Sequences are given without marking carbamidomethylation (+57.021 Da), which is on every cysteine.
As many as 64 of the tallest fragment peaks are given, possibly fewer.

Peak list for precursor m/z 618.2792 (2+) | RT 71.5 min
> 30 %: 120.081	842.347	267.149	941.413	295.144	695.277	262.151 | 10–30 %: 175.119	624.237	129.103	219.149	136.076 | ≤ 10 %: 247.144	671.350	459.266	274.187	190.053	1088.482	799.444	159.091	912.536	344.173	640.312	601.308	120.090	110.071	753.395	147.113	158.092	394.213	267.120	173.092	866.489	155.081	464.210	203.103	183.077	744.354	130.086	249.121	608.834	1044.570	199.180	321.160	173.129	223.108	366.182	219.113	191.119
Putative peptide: FFVFACSDSR (confident, 99%)
Mods: only the fixed ones | Calculated monoisotopic mass: 1234.5441 Da | Explained intensity: 80% | Bond coverage: 8 of 9 | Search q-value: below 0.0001 | Observed mass: 1234.544 Da | Order taken from the database: S7-D8
Explained peaks:
imm. F	120.081
y7	842.347
a2	267.149
y8	941.413
b2	295.144
y6	695.277
y2	262.151
y1	175.119
y5	624.237
internal FV-CO	219.149
internal FV	247.144
y9	1088.482
y1-NH3	158.092
b3	394.213
y4	464.210
internal FA	219.113
internal FA-CO	191.119

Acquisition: Sample: Solanum lycopersicum. Sample details: strain: Micro-Tom; material: stamens from 10 mm floral buds. Digestion was done with trypsin. Instrument of acquisition: Q Exactive.